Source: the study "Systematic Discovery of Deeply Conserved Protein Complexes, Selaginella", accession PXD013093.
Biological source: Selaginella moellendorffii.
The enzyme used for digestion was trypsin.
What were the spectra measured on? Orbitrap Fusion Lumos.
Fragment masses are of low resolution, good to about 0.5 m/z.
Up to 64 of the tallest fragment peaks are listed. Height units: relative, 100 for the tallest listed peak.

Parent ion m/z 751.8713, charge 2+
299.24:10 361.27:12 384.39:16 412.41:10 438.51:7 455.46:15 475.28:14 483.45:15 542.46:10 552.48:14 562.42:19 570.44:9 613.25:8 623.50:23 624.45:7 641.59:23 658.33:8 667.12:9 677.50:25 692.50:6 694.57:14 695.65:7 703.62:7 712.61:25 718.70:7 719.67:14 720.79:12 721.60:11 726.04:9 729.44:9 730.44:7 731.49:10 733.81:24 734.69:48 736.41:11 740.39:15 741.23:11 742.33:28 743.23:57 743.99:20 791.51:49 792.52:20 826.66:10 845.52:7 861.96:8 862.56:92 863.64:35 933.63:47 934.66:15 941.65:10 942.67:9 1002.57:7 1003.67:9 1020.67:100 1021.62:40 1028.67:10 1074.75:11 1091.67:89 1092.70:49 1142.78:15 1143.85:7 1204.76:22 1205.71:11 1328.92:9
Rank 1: AVGAIASAANDSNWR [99%]
Elemental formula: C63H99N21O22
Explained intensity: 75%
Backbone bonds with an ion: 12 of 14
Observed mass: 1501.728 Da
Order not fixed by the main ion series: A1-V2, G3-A4
What each peak is:
299.24 10 b4
361.27 12 y2
384.39 16 a5
412.41 10 b5
438.51 7 unassigned
455.46 15 a6
475.28 14 y3
483.45 15 b6
542.46 10 unassigned
552.48 14 b7-H2O
562.42 19 y4
570.44 9 b7
613.25 8 unassigned
623.50 23 b8-H2O
624.45 7 b8-H2O isotope
641.59 23 b8
658.33 8 unassigned
667.12 9 y13++
677.50 25 y5
692.50 6 unassigned
694.57 14 b9-H2O
695.65 7 b9-H2O isotope
703.62 7 unassigned
712.61 25 b9
718.70 7 unassigned
719.67 14 unassigned
720.79 12 unassigned
721.60 11 unassigned
726.04 9 unassigned
729.44 9 unassigned
730.44 7 unassigned
731.49 10 unassigned
733.81 24 unassigned
734.69 48 unassigned
736.41 11 unassigned
740.39 15 unassigned
741.23 11 unassigned
742.33 28 unassigned
743.23 57 precursor-H2O++
743.99 20 unassigned
791.51 49 y6
792.52 20 y6 isotope
826.66 10 b10
845.52 7 y7-NH3
861.96 8 unassigned
862.56 92 y7
863.64 35 y7 isotope
933.63 47 y8
934.66 15 y8 isotope
941.65 10 b11
942.67 9 unassigned
1002.57 7 y9-H2O
1003.67 9 unassigned
1020.67 100 y9
1021.62 40 y9 isotope
1028.67 10 b12
1074.75 11 unassigned
1091.67 89 y10
1092.70 49 y10 isotope
1142.78 15 b13
1143.85 7 b13 isotope
1204.76 22 y11
1205.71 11 y11 isotope
1328.92 9 b14